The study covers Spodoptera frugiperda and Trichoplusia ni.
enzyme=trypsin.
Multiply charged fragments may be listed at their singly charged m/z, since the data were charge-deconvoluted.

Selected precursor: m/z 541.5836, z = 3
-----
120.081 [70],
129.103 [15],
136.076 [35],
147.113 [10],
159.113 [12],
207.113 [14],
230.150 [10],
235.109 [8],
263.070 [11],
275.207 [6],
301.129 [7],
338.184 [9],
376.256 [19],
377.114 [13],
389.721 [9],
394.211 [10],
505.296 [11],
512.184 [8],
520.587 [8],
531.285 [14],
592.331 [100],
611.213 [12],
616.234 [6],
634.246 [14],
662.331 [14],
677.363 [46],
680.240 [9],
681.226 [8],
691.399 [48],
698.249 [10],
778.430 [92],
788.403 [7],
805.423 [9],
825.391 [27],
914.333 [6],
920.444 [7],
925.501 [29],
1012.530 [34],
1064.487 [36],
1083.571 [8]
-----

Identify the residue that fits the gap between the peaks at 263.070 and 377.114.
The interval measures 114.044 and matches asparagine (N), residue mass 114.043.

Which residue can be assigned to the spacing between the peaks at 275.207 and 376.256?
Taking the difference yields 101.049, in agreement with threonine (T), residue mass 101.048.

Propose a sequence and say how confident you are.
M[Oxidation]DNYASFSVSETKK
Assignment confidence: 0.99
Not ruled out: -

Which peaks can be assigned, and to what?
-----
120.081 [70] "Imm-F",
129.103 [15] "y1-18",
136.076 [35] "Imm-Y",
147.113 [10] "y1",
159.113 [12] "unknown",
207.113 [14] "internal-YA-28",
230.150 [10] "internal-TK",
235.109 [8] "internal-YA",
263.070 [11] "b2",
275.207 [6] "y2",
301.129 [7] "unknown",
338.184 [9] "unknown",
376.256 [19] "y3",
377.114 [13] "b3",
389.721 [9] "y7^2+",
394.211 [10] "unknown",
505.296 [11] "y4",
512.184 [8] "unknown",
520.587 [8] "unknown",
531.285 [14] "unknown",
592.331 [100] "y5",
611.213 [12] "b5",
616.234 [6] "unknown",
634.246 [14] "b6-64",
662.331 [14] "unknown",
677.363 [46] "unknown",
680.240 [9] "b6-18",
681.226 [8] "b6-17",
691.399 [48] "y6",
698.249 [10] "b6",
778.430 [92] "y7",
788.403 [7] "unknown",
805.423 [9] "unknown",
825.391 [27] "unknown",
914.333 [6] "b8-18",
920.444 [7] "unknown",
925.501 [29] "y8",
1012.530 [34] "y9",
1064.487 [36] "unknown",
1083.571 [8] "y10"
-----

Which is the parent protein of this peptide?
NFX1-type zinc finger-containing protein 1-like (LOC113498514, A0A7E5W1E6, Trichoplusia ni), residues 765 to 778 (not unique: other genes encoding it, 1).

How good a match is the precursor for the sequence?
The computed m/z is 541.5837; the error is therefore -0.3 ppm.

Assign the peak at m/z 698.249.
At m/z 698.249: b6, corresponding to the first 6 residues (MDNYAS), charge 1+.

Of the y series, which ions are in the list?
y1, y2, y3, y4, y5, y6, y7, y8, y9 and y10.